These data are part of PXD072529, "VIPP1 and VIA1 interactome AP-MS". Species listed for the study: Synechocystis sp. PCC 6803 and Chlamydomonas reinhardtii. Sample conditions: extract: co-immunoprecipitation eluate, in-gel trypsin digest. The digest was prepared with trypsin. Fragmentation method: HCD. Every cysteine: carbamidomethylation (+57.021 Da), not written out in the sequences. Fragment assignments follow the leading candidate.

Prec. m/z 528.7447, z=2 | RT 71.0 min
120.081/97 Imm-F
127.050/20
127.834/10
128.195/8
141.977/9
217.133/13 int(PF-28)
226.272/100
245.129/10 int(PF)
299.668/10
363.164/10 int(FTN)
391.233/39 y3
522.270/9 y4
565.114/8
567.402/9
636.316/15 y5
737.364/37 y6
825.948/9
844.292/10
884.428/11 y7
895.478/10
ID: GDFTNMPFK, 0.99
Monoisotopic mass: 1055.4746 Da
Explained intensity: 54%
Cleavages seen: 5 of 8
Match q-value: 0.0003
Protein: Methyltransferase (CHLRE_12g500500v5, A0A2K3D3B1)
Location: 205-213
Order not shown by the fragments: G1-D2, P7-K9